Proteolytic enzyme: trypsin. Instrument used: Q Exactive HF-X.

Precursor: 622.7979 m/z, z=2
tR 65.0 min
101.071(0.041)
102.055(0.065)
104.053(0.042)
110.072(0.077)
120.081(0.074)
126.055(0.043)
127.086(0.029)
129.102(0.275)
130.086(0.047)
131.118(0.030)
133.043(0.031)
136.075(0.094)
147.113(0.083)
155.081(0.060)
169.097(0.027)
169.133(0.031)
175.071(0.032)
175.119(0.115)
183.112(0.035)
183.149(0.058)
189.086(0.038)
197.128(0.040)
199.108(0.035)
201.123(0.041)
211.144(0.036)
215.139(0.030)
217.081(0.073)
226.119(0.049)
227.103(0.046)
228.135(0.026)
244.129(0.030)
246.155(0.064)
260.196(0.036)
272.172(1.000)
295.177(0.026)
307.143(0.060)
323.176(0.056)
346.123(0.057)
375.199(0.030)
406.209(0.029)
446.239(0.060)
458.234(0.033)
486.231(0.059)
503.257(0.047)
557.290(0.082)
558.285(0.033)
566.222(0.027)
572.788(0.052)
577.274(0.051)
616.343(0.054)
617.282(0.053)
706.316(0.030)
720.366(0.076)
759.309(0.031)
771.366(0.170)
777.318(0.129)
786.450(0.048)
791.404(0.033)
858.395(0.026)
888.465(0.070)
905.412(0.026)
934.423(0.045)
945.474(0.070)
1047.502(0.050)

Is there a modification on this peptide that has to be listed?
None to report.

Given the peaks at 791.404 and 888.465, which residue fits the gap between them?
The peaks are 97.061 apart, matching proline (P) with residue mass 97.053.

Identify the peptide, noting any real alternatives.
DSPGPAYAVDPR
ID confidence: 99%

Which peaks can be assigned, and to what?
136.075: imm Y | 175.071: a2 | 175.119: y1 | 226.119: int(GPA) | 272.172: y2 | 486.231: int(PGPAY) | 720.366: y6 | 791.404: y7 | 858.395: b9 | 888.465: y8 | 945.474: y9

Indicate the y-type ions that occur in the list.
y1, y2, y6, y7, y8 and y9.

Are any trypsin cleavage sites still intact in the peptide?
No, none.